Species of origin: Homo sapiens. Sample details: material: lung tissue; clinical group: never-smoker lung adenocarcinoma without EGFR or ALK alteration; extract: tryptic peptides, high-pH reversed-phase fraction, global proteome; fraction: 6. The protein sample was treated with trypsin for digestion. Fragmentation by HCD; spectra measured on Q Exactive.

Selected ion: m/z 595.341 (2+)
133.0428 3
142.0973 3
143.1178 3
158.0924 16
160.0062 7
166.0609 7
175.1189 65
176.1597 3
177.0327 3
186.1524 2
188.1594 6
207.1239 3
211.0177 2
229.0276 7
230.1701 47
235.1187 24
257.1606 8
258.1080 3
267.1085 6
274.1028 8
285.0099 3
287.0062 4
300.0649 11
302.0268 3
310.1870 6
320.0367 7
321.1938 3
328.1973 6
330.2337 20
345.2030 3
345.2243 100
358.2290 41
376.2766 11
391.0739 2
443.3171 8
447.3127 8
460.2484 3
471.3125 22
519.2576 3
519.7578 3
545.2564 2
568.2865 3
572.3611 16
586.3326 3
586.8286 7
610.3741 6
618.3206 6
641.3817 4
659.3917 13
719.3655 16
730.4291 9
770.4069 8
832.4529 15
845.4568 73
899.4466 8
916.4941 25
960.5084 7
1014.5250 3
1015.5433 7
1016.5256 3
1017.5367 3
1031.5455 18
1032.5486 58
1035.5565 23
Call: [TMT6plex]-QITSADAVR
Estimated confidence: firm
Mods: a TMT 6/10/11-plex tag on the N-terminus
Monoisotopic mass: 1188.6665 Da
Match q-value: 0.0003
Protein: Echinoderm microtubule-associated protein-like 2 (EML2, O95834)
Species: Homo sapiens
Neutral mass: 1188.667 Da
Stretches of unproven order: none
Peak assignments: 175.12 is y1, 345.22 is y3, 460.25 is y4, 618.32 is y6, 719.37 is y7, 832.45 is y8, 358.23 is b1, 471.31 is b2, 572.36 is b3, 659.39 is b4, 730.43 is b5, 845.46 is b6, 916.49 is b7, 158.09 is y1-NH3, 257.16 is y2-NH3, 328.20 is y3-NH3, 641.38 is b4-H2O, 330.23 is a1, 443.32 is a2, 586.33 is parent-H2O^2, 586.83 is parent-NH3^2, 258.11 is internal-ADA, 274.10 is internal-SAD, 230.17 is intact tag